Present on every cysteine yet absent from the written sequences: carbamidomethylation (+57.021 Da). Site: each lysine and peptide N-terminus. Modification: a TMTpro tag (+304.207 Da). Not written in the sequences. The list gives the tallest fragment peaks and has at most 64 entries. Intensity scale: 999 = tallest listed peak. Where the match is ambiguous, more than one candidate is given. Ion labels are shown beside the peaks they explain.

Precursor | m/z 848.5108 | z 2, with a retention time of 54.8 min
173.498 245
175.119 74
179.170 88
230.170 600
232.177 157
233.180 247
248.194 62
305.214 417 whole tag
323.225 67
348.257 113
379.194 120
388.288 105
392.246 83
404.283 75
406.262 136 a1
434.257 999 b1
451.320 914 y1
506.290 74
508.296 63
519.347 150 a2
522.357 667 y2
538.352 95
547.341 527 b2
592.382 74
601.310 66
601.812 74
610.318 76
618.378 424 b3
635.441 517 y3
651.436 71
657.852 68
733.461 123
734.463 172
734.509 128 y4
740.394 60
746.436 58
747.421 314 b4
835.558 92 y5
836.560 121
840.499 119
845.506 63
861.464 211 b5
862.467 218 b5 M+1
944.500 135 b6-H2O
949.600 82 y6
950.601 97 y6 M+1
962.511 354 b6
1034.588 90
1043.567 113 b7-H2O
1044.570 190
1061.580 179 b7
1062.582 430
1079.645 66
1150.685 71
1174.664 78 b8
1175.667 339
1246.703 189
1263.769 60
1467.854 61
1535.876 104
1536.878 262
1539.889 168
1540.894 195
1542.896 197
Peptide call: ELAENTVIAK
P(correct): 0.99
Modifications: only the fixed ones; Formula: C63[13C]14H132N14[15N]4O23; Monoisotopic mass: 1695.0064 Da; Mass error: +0.4 ppm; Bonds covered: 9 of 9; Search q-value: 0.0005; Species: Rattus norvegicus; Order not shown by the fragments: none

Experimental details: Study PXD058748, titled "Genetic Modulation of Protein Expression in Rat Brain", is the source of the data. The sample was taken from Rattus norvegicus. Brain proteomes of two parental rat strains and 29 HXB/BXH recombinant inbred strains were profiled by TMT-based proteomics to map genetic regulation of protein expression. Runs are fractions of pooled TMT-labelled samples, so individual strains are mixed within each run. Sample conditions: material: whole brain. Protein digestion was performed with trypsin. MS/MS on Orbitrap Fusion, fragmentation by HCD.